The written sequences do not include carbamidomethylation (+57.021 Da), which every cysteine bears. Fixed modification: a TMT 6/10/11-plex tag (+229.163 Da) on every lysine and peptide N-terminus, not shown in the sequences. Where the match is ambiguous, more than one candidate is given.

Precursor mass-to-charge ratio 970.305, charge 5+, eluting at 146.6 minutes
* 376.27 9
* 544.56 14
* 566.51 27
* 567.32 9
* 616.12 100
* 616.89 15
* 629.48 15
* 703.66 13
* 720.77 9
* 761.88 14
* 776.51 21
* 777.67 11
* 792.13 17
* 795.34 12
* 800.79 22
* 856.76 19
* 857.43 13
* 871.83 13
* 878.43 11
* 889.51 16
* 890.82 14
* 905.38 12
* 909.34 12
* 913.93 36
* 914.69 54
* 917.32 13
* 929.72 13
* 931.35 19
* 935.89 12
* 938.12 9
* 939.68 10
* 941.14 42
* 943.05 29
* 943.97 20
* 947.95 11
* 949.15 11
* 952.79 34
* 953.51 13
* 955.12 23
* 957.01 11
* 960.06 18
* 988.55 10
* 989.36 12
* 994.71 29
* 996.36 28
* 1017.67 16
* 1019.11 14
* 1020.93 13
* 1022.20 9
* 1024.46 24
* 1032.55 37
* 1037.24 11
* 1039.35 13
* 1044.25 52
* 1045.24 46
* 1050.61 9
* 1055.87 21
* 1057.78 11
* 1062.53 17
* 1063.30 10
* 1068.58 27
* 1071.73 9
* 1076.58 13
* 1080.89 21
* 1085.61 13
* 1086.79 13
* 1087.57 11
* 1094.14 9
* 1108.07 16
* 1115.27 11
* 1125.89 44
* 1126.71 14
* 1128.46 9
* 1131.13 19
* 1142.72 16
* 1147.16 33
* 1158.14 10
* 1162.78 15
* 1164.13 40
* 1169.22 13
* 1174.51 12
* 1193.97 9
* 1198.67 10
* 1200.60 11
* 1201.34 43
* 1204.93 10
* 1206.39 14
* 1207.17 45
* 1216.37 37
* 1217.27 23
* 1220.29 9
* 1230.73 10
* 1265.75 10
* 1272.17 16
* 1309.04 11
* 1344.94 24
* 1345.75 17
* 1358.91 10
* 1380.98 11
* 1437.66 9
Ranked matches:
- TNIAFLQNVLNN[Deamidated]QQFLAGTVDTQFIDENPELFQLRPAQNR (confidence 35%)
- TNIAFLQNVLN[Deamidated]NQQFLAGTVDTQFIDENPELFQLRPAQNR (confidence 30%)
- TNIAFLQNVLNNQQ[Deamidated]FLAGTVDTQFIDENPELFQLRPAQNR (confidence 10%)
- TNIAFLQNVLNNQ[Deamidated]QFLAGTVDTQFIDENPELFQLRPAQNR (confidence 10%)
Neutral mass: 4846.489 Da
Ions assigned (top candidate):
616.12: b9++
629.48: b4
776.51: b5
777.67: b5 isotope
889.51: b6
913.93: y15++
1017.67: b7
1216.37: y20++
1230.73: b9
1265.75: y21++
1344.94: y23++

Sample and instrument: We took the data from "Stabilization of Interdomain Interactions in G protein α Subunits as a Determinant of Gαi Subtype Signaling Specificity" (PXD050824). Organism(s): Homo sapiens. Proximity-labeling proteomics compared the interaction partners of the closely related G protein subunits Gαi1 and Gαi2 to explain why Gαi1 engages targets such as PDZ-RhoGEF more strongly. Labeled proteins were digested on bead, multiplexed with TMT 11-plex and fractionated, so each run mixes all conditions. Proteins were subjected to digestion with trypsin. Run on Orbitrap Fusion, fragmented with CID. MS2 resolution: low (0.5 m/z tolerance).